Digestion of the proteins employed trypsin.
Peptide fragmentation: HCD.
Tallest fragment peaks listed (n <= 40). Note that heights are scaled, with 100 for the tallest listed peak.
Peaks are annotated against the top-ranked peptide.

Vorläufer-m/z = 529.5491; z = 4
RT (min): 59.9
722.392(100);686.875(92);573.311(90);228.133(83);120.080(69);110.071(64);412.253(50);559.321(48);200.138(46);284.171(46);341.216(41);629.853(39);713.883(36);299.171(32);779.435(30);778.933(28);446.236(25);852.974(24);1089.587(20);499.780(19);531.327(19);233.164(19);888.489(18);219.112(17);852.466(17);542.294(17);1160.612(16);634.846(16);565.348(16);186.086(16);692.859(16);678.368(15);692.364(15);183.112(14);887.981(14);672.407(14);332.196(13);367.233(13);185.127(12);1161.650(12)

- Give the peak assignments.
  {"y2": 284.17, "y5": 565.35, "y8^2+": 499.78, "y9^2+": 573.31, "y10^2+": 629.85, "y11^2+": 686.88, "y12^2+": 722.39, "y13^2+": 778.93, "y14^2+": 852.47, "y15^2+": 887.98, "b2": 228.13, "b3": 341.22, "b4": 412.25, "b5": 559.32, "b6": 672.41, "y11-NH3^2+": 678.37, "y12-NH3^2+": 713.88, "b5-NH3": 542.29, "a2": 200.14, "a5": 531.33, "internal LA": 185.13, "internal AN": 186.09, "internal AF": 219.11, "internal NLA": 299.17, "internal LAF": 332.20, "internal NLAF": 446.24, "imm(H)": 110.07, "imm(F)": 120.08, "y13^2+ M+1": 779.44, "y14^2+ M+1": 852.97, "y15^2+ M+1": 888.49}

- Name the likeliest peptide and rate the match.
  1. LNLAFIANLFNRYPALHK (confidence 99%)